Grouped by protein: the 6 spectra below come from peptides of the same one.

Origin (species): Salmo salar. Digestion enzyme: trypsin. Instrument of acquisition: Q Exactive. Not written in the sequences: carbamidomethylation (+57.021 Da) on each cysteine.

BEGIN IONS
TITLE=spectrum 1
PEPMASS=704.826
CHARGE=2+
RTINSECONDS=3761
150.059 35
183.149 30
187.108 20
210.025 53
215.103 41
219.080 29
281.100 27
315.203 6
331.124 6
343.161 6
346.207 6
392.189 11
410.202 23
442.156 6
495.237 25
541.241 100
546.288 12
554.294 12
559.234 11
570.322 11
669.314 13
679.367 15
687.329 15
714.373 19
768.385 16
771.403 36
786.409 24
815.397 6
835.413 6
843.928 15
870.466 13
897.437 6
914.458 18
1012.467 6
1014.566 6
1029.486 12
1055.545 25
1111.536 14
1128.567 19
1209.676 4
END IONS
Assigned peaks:
  150.059 y1 +M
  281.100 y2 +M
  215.103 b2 +VD
  559.234 b5 +ENT
  687.329 b6 +K
  786.409 b7 +V
  914.458 b8 +Q
  1128.567 b10 +VD
  669.314 b6-H2O
  768.385 b7-H2O
  897.437 b8-NH3
  1111.536 b10-NH3
  187.108 a2
  343.161 int QVD
Proposed sequence: VDENTKVQVDMM
How sure: near certain, 98%

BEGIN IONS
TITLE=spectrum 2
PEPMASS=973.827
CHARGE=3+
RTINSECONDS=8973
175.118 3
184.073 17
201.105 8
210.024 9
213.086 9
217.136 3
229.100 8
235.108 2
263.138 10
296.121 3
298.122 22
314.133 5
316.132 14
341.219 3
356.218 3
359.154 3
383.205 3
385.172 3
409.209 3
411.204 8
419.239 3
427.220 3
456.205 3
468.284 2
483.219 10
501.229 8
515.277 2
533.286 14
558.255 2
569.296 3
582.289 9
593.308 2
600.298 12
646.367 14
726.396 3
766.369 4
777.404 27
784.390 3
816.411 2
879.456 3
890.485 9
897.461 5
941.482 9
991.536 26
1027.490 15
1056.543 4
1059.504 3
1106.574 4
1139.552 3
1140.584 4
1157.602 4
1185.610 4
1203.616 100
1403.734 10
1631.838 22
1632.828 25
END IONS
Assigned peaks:
  263.138 y2 +PF
  419.239 y3 +R
  533.286 y4 +N
  646.367 y5 +L
  777.404 y6 +M
  890.485 y7 +I
  991.536 y8 +T
  1106.574 y9 +D
  1203.616 y10 +P
  1403.734 y12 +SL
  1631.838 y14 +PM
  816.411 y14++
  359.154 b4
  501.229 b6 +AA
  600.298 b7 +V
  1157.602 b12
  1185.610 y10-H2O
  593.308 y10-H2O++
  483.219 b6-H2O
  582.289 b7-H2O
  784.390 b9-H2O
  897.461 b10-H2O
  201.105 int MP-CO
  213.086 int PD
  229.100 int MP
  296.121 int PDT-H2O
  298.122 int PMS-H2O
  314.133 int PDT
  316.132 int PMS
  356.218 int IEI
  427.220 int LPDT
  515.277 int MLNR
  558.255 int PDTIM
  1632.828 y14 iso1
Proposed sequence: GTEAAAVTTIEIMPMSLPDTIMLNRPF
How sure: near certain, 99%

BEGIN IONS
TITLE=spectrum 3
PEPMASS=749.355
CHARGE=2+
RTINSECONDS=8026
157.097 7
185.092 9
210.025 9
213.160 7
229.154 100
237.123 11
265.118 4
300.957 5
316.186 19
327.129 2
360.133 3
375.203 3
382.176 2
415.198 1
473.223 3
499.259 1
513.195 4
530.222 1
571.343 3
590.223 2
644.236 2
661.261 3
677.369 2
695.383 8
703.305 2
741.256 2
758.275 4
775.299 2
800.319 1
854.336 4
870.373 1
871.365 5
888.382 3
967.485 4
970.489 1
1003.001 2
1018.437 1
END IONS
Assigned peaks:
  229.154 y2 +PL
  316.186 y3 +S
  530.222 b5
  661.261 b6 +M
  775.299 b7 +N
  888.382 b8 +I
  513.195 b5-NH3
  644.236 b6-NH3
  758.275 b7-NH3
  870.373 b8-H2O
  871.365 b8-NH3
  1018.437 b9-NH3
  157.097 int SP-CO
  185.092 int SP
  360.133 int NMN
  375.203 int NIF
  382.176 int FFS
Proposed sequence: ANTENMNIFFSPL
How sure: near certain, 99%

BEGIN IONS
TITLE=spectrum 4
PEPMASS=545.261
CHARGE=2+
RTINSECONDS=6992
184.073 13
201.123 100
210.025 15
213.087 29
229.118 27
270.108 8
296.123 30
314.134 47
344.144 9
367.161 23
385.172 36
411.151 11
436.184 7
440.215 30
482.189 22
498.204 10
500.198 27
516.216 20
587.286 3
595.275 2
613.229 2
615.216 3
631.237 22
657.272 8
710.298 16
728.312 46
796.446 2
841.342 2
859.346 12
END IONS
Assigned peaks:
  229.118 b2 +DL
  344.144 b3 +D
  657.272 b6 +PDT
  728.312 b7 +A
  859.346 b8 +M
  710.298 b7-H2O
  841.342 b8-H2O
  201.123 a2
  296.123 int PDT-H2O
  314.134 int PDT
  385.172 int PDTA
Proposed sequence: DLDPDTAMVL
How sure: near certain, 99%

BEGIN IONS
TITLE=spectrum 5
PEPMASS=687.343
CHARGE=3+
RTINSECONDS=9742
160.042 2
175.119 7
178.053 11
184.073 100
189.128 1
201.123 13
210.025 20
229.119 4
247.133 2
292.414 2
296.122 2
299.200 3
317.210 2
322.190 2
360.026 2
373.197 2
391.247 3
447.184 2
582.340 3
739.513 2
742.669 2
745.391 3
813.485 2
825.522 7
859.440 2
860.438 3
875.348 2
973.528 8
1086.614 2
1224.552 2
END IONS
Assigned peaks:
  175.119 y1 +R
  322.190 y2 +F
  582.340 y4 +IF
  745.391 y5 +Y
  860.438 y6 +N[Deamidated]
  973.528 y7 +I
  1086.614 y8 +L
  229.119 b2 +DL
  875.348 b8
  201.123 a2
Proposed sequence: DLDPDTAM[Oxidation]VLIN[Deamidated]YIFFR
How sure: very likely, 90%

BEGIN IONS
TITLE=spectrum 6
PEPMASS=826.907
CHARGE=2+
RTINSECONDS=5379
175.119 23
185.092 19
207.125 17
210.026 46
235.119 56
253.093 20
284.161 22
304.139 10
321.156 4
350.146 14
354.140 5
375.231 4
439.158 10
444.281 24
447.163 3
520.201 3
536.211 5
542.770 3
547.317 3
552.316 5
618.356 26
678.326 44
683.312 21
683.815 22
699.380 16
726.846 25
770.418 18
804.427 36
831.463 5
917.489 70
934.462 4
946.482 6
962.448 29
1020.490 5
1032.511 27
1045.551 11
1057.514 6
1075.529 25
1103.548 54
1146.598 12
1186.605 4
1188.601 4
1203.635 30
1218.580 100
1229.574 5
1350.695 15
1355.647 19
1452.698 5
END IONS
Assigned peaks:
  175.119 y1 +R
  552.316 y4 +TLY
  699.380 y5 +F
  770.418 y6 +A
  917.489 y7 +F
  1032.511 y8 +D
  1103.548 y9 +A
  1218.580 y10 +N[Deamidated]
  1355.647 y11 +H
  678.326 y11++
  1452.698 y12 +P
  726.846 y12++
  321.156 y2-NH3
  185.092 int SP
  207.125 int PH-CO
  235.119 int PH
  253.093 int HN[Deamidated]
  350.146 int PHN[Deamidated]
  439.158 int HN[Deamidated]AD
  536.211 int PHN[Deamidated]AD
Proposed sequence: LSPHN[Deamidated]ADFAFTLYR
How sure: near certain, 99%

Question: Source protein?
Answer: Alpha-1-antitrypsin homolog (LOC106608112, A0A1S3SAE4).

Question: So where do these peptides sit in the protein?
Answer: LSPHNADFAFTLYR (59-72), ANTENMNIFFSPL (77-89), DLDPDTAMVL (207-216), DLDPDTAMVLINYIFFR (207-223), VDENTKVQVDMM (242-253), GTEAAAVTTIEIMPMSLPDTIMLNRPF (376-402).

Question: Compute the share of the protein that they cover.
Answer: 83/426 residues (19%).